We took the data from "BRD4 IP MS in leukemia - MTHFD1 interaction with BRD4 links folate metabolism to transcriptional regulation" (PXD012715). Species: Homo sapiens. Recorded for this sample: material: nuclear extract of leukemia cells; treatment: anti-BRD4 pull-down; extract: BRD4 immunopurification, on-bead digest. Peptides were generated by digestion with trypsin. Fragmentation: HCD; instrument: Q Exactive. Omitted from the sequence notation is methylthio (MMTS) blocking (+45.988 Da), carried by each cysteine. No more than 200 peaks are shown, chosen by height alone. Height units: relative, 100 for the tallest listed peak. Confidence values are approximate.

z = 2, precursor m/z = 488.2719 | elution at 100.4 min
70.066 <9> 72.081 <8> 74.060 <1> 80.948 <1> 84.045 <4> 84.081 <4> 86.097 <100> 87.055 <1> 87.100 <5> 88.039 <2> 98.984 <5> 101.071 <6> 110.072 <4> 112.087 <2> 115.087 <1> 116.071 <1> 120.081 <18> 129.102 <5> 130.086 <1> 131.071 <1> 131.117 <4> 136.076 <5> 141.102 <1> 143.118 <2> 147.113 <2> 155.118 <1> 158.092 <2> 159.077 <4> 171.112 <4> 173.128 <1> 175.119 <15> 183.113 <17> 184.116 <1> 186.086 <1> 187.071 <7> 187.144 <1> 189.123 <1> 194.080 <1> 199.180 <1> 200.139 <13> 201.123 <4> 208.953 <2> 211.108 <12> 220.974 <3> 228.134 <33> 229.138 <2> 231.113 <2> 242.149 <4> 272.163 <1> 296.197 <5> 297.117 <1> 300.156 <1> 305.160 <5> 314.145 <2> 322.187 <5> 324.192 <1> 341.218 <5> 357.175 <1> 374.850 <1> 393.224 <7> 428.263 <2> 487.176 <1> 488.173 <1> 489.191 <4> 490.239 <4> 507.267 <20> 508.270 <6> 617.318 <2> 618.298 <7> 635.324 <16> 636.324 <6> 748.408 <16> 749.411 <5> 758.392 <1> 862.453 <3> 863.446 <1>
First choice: LNLQNAFR (very strong)
Molecular formula: C43H70N14O12
Calculated monoisotopic mass: 974.5298 Da
Bonds covered: 7 of 7
From protein: FACT complex subunit SPT16 (SUPT16H, Q9Y5B9)
Position in protein: 616-623
Neutral mass: 974.529 Da
Cleavage: one end was not made by the enzyme
Fragment ions: [(175.119, "y1"), (322.187, "y2"), (393.224, "y3"), (507.267, "y4"), (635.324, "y5"), (748.408, "y6"), (862.453, "y7"), (228.134, "b2"), (341.218, "b3"), (158.092, "y1-17"), (305.160, "y2-17"), (490.239, "y4-17"), (618.298, "y5-17"), (211.108, "b2-17"), (324.192, "b3-17"), (200.139, "a2"), (186.086, "NA internal"), (242.149, "LQ internal"), (314.145, "QNA internal"), (84.045, "Q-17 immonium"), (86.097, "L/I immonium"), (87.055, "N immonium"), (101.071, "Q immonium"), (112.087, "R-17 immonium"), (120.081, "F immonium"), (87.100, "L/I immonium isotope"), (229.138, "b2 isotope"), (508.270, "y4 isotope"), (636.324, "y5 isotope"), (749.411, "y6 isotope")]